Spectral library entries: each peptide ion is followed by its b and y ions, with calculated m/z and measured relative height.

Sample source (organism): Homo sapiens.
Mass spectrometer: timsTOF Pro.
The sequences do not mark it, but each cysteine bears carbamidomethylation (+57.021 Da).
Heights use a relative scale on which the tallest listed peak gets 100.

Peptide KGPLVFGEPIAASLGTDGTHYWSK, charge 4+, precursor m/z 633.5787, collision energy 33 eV
    (350.213,35.8) "b(7)++"
    (360.677,45.1) "y(5)++"
    (396.261,19.5) "b(4)+"
    (414.734,25.7) "b(8)++"
    (420.224,21.7) "y(3)+"
    (439.711,17.3) "y(7)++"
    (463.261,14.2) "b(9)++"
    (495.329,29.2) "b(5)+"
    (497.225,35.8) "y(8)++"
    (547.749,22.6) "y(9)++"
    (555.321,18.6) "b(11)++"
    (576.259,33.2) "y(10)++"
    (583.287,31.0) "y(4)+"
    (632.801,21.7) "y(11)++"
    (634.356,26.1) "b(13)++"
    (642.397,15.0) "b(6)+"
    (676.318,35.8) "y(12)++"
    (699.419,34.1) "b(7)+"
    (720.346,27.0) "y(5)+"
    (747.355,4.4) "y(14)++"
    (803.897,17.7) "y(15)++"
    (821.394,20.8) "y(6)+"
    (828.461,100.0) "b(8)+"
    (878.416,17.7) "y(7)+"
    (925.514,15.5) "b(9)+"
    (993.442,30.1) "y(8)+"
    (1018.989,23.9) "y(19)++"
    (1038.598,5.3) "b(10)+"
    (1094.490,29.6) "y(9)+"
    (1109.635,23.0) "b(11)+"
    (1151.512,36.3) "y(10)+"
    (1264.596,27.9) "y(11)+"

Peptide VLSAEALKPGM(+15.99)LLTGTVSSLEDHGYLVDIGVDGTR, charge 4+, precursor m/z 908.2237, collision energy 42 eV
    (213.160,33.9) "b(2)+"
    (300.192,13.1) "b(3)+"
    (333.188,38.7) "y(3)+"
    (371.229,37.5) "b(4)+"
    (448.215,28.0) "y(4)+"
    (500.271,49.4) "b(5)+"
    (547.283,6.0) "y(5)+"
    (557.302,35.7) "b(11)++"
    (571.309,68.5) "b(6)+"
    (604.305,51.8) "y(6)+"
    (604.320,29.8) "y(11)++"
    (670.386,34.5) "b(13)++"
    (684.393,36.9) "b(7)+"
    (701.360,39.3) "y(13)++"
    (717.389,63.7) "y(7)+"
    (720.910,25.0) "b(14)++"
    (799.945,27.4) "b(16)++"
    (832.416,34.5) "y(8)+"
    (879.936,30.3) "y(16)++"
    (909.540,50.6) "b(9)+"
    (923.453,37.5) "y(17)++"
    (931.484,31.5) "y(9)+"
    (966.969,25.6) "y(18)++"
    (1016.503,37.5) "y(19)++"
    (1044.568,41.7) "y(10)+"
    (1067.027,6.0) "y(20)++"
    (1095.537,28.6) "y(21)++"
    (1113.597,36.9) "b(11)+"
    (1146.061,100.0) "y(22)++"
    (1202.603,16.7) "y(23)++"
    (1207.632,6.5) "y(11)+"
    (1226.681,6.0) "b(12)+"
    (1264.653,14.3) "y(12)+"
    (1409.700,29.8) "y(27)++"

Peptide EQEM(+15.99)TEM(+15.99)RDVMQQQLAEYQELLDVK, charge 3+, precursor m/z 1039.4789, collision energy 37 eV
    (246.181,59.5) "y(2)+"
    (361.208,67.0) "y(3)+"
    (387.151,30.6) "b(3)+"
    (474.292,100.0) "y(4)+"
    (587.376,28.9) "y(5)+"
    (591.724,17.9) "b(9)++"
    (604.314,23.1) "y(10)++"
    (635.234,41.0) "b(5)+"
    (641.258,25.4) "b(10)++"
    (660.856,41.6) "y(11)++"
    (706.778,40.5) "b(11)++"
    (716.419,25.4) "y(6)+"
    (724.885,31.2) "y(12)++"
    (764.277,39.9) "b(6)+"
    (770.807,63.6) "b(12)++"
    (788.914,28.3) "y(13)++"
    (834.837,12.1) "b(13)++"
    (844.477,35.8) "y(7)+"
    (852.944,25.4) "y(14)++"
    (898.866,46.2) "b(14)++"
    (918.464,36.4) "y(15)++"
    (955.408,38.7) "b(15)++"
    (967.998,34.1) "y(16)++"
    (990.927,54.9) "b(16)++"
    (1007.541,33.0) "y(8)+"
    (1055.448,32.4) "b(17)++"
    (1067.413,35.8) "b(8)+"
    (1136.583,39.3) "y(9)+"
    (1136.980,33.0) "b(18)++"
    (1177.080,31.2) "y(19)++"
    (1201.009,21.4) "b(19)++"
    (1207.620,27.2) "y(10)+"
    (1241.601,23.7) "y(20)++"
    (1265.530,27.7) "b(20)++"
    (1281.509,6.4) "b(10)+"
    (1320.705,43.9) "y(11)+"
    (1322.072,22.5) "b(21)++"
    (1365.643,21.4) "y(22)++"
    (1378.614,24.3) "b(22)++"
    (1412.549,23.7) "b(11)+"
    (1448.763,6.4) "y(12)+"
    (1485.662,31.2) "b(24)++"

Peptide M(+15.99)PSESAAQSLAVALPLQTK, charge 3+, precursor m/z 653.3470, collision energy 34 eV
    (248.160,12.6) "y(2)+"
    (332.127,22.6) "b(3)+"
    (350.224,31.0) "y(6)++"
    (376.219,40.0) "y(3)+"
    (461.170,14.2) "b(4)+"
    (489.303,15.8) "y(4)+"
    (548.202,26.4) "b(5)+"
    (586.356,100.0) "y(5)+"
    (619.239,23.2) "b(6)+"
    (690.276,27.4) "b(7)+"
    (699.440,88.1) "y(6)+"
    (770.477,63.9) "y(7)+"
    (818.335,12.6) "b(8)+"
    (869.545,22.6) "y(8)+"
    (905.367,30.6) "b(9)+"
    (940.583,10.6) "y(9)+"
    (1018.451,14.8) "b(10)+"
    (1053.667,7.4) "y(10)+"
    (1089.488,20.6) "b(11)+"

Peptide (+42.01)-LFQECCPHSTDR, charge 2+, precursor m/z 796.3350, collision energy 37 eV
    (290.146,25.9) "y(2)+"
    (303.170,25.5) "b(2)+"
    (391.194,32.8) "y(3)+"
    (431.229,23.8) "b(3)+"
    (478.226,100.0) "y(4)+"
    (560.271,35.5) "b(4)+"
    (615.284,19.7) "y(5)+"
    (712.337,83.4) "y(6)+"
    (720.302,48.6) "b(5)+"
    (872.368,27.9) "y(7)+"
    (977.386,27.6) "b(7)+"
    (1032.399,39.3) "y(8)+"
    (1114.444,19.7) "b(8)+"
    (1161.441,38.3) "y(9)+"
    (1201.476,24.1) "b(9)+"
    (1289.500,25.2) "y(10)+"
    (1302.524,7.6) "b(10)+"
    (1436.568,10.7) "y(11)+"

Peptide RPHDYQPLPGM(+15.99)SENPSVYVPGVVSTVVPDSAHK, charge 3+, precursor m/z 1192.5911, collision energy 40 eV
    (254.161,67.8) "b(2)+"
    (284.172,72.4) "y(2)+"
    (504.257,78.2) "b(8)++"
    (506.247,33.3) "b(4)+"
    (654.321,77.0) "y(6)+"
    (654.811,100.0) "b(11)++"
    (669.310,11.5) "b(5)+"
    (753.389,52.9) "y(7)+"
    (797.369,86.2) "b(6)+"
    (819.870,62.1) "b(14)++"
    (852.457,18.4) "y(8)+"
    (961.447,75.9) "b(17)++"
    (969.520,72.4) "y(19)++"
    (1007.506,32.2) "b(8)+"
    (1040.537,56.3) "y(10)+"
    (1042.978,51.7) "b(18)++"
    (1092.513,81.6) "b(19)++"
    (1139.605,23.0) "y(11)+"
    (1169.550,58.6) "b(21)++"
    (1238.674,74.7) "y(12)+"
    (1461.726,71.2) "b(27)++"
    (1661.806,58.6) "y(31)++"

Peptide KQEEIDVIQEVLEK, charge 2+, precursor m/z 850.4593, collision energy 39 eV
    (257.161,51.8) "b(2)+"
    (276.155,32.2) "y(2)+"
    (386.203,49.0) "b(3)+"
    (389.239,69.9) "y(3)+"
    (488.308,80.4) "y(4)+"
    (515.246,32.9) "b(4)+"
    (617.350,15.4) "y(5)+"
    (628.330,45.5) "b(5)+"
    (743.357,68.6) "b(6)+"
    (745.409,29.4) "y(6)+"
    (842.425,35.0) "b(7)+"
    (858.493,100.0) "y(7)+"
    (955.509,16.1) "b(8)+"
    (957.562,30.8) "y(8)+"
    (1072.589,64.4) "y(9)+"
    (1083.568,10.5) "b(9)+"
    (1185.672,7.0) "y(10)+"
    (1212.611,19.6) "b(10)+"
    (1311.679,39.2) "b(11)+"
    (1314.715,25.2) "y(11)+"
    (1443.758,9.1) "y(12)+"

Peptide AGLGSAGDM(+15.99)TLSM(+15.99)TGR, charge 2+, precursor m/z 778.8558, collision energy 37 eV
    (242.150,54.8) "b(3)+"
    (299.171,39.3) "b(4)+"
    (333.188,11.9) "y(3)+"
    (386.203,64.3) "b(5)+"
    (457.241,100.0) "b(6)+"
    (480.223,96.4) "y(4)+"
    (567.255,83.3) "y(5)+"
    (629.289,76.2) "b(8)+"
    (680.340,51.2) "y(6)+"
    (781.387,11.9) "y(7)+"
    (877.372,54.8) "b(10)+"
    (928.423,67.9) "y(8)+"
    (990.456,52.4) "b(11)+"
    (1043.450,67.9) "y(9)+"
    (1100.471,48.8) "y(10)+"
    (1171.508,66.7) "y(11)+"
    (1315.562,31.0) "y(13)+"

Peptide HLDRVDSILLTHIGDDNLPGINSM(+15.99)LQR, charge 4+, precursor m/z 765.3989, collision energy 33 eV
    (325.668,14.4) "y(5)++"
    (368.690,12.8) "b(6)++"
    (382.690,15.9) "y(6)++"
    (412.206,19.9) "b(7)++"
    (516.269,100.0) "y(9)++"
    (525.291,14.4) "b(9)++"
    (563.297,22.8) "y(4)+"
    (572.811,13.8) "y(10)++"
    (581.833,18.1) "b(10)++"
    (632.356,9.6) "b(11)++"
    (650.329,12.0) "y(5)+"
    (700.886,16.5) "b(12)++"
    (736.374,9.6) "b(6)+"
    (757.428,12.0) "b(13)++"
    (764.372,23.6) "y(6)+"
    (843.452,5.5) "b(15)++"
    (877.456,6.3) "y(7)+"
    (900.966,16.1) "b(16)++"
    (934.477,15.4) "y(8)+"
    (936.490,9.3) "b(8)+"
    (948.965,4.5) "y(17)++"
    (957.987,24.0) "b(17)++"
    (1014.529,22.0) "b(18)++"
    (1031.530,27.0) "y(9)+"
    (1049.574,4.7) "b(9)+"
    (1062.049,11.0) "y(19)++"
    (1063.055,9.4) "b(19)++"
    (1091.566,11.4) "b(20)++"
    (1148.108,2.4) "b(21)++"
    (1162.658,11.4) "b(10)+"
    (1263.706,7.3) "b(11)+"

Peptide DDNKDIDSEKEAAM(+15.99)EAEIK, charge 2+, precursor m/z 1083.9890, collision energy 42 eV
    (460.277,77.3) "y(4)+"
    (588.226,30.7) "b(5)+"
    (701.310,89.4) "b(6)+"
    (736.355,100.0) "y(6)+"
    (816.337,45.3) "b(7)+"
    (1007.471,68.0) "y(9)+"
    (1032.412,46.7) "b(9)+"
    (1135.566,37.3) "y(10)+"

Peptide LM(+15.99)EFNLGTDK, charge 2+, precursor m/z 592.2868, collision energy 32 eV
    (261.127,49.0) "b(2)+"
    (262.140,50.3) "y(2)+"
    (363.187,42.1) "y(3)+"
    (390.169,24.8) "b(3)+"
    (420.209,6.9) "y(4)+"
    (533.293,73.8) "y(5)+"
    (537.238,14.5) "b(4)+"
    (647.336,66.9) "y(6)+"
    (651.281,29.0) "b(5)+"
    (764.365,44.1) "b(6)+"
    (794.404,49.0) "y(7)+"
    (923.447,100.0) "y(8)+"
    (1037.461,37.2) "b(9)+"
    (1070.482,25.5) "y(9)+"

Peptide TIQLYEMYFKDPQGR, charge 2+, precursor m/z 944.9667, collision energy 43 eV
    (343.198,51.4) "b(3)+"
    (456.282,40.9) "b(4)+"
    (457.252,100.0) "y(4)+"
    (572.279,56.2) "y(5)+"
    (619.345,40.0) "b(5)+"
    (700.374,37.1) "y(6)+"
    (748.388,47.6) "b(6)+"
    (847.442,36.2) "y(7)+"
    (879.428,33.3) "b(7)+"
    (1010.505,12.4) "y(8)+"
    (1042.491,10.5) "b(8)+"
    (1141.546,43.8) "y(9)+"
    (1270.589,58.1) "y(10)+"
    (1433.652,22.9) "y(11)+"

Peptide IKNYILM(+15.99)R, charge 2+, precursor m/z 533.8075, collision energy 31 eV
    (242.186,23.4) "b(2)+"
    (322.154,65.8) "y(2)+"
    (356.229,36.0) "b(3)+"
    (435.238,35.1) "y(3)+"
    (548.323,21.6) "y(4)+"
    (632.377,10.8) "b(5)+"
    (711.386,64.0) "y(5)+"
    (825.429,100.0) "y(6)+"
    (953.524,43.2) "y(7)+"